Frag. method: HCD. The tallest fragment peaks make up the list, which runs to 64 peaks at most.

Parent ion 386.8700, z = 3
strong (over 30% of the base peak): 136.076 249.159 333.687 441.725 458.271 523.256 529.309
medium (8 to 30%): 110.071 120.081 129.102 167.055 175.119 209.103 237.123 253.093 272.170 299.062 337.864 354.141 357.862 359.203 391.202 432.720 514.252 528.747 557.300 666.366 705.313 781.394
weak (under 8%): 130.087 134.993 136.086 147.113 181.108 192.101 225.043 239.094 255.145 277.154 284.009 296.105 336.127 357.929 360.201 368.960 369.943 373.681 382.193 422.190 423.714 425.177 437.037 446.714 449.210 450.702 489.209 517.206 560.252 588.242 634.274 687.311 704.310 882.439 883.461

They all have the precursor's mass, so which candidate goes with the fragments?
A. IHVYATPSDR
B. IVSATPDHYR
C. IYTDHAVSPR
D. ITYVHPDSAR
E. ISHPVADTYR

C, that is, IYTDHAVSPR.

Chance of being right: 99%
Annotation:
- y1, 175.119
- y2, 272.170
- y3, 359.203
- y4, 458.271
- y5, 529.309
- y6, 666.366
- y6^2, 333.687
- y7, 781.394
- y7^2, 391.202
- y8, 882.439
- y8^2, 441.725
- y9^2, 523.256
- b2, 277.154
- y2-NH3, 255.145
- y7-H2O^2, 382.193
- y8-H2O^2, 432.720
- y9-H2O^2, 514.252
- a2, 249.159
- int. HA-CO, 181.108
- int. HA, 209.103
- int. DH, 253.093
- int. TDH-H2O, 336.127
- int. TDH, 354.141
- int. TDHA, 425.177
- int. YTDH, 517.206
- imm. H, 110.071
- imm. Y, 136.076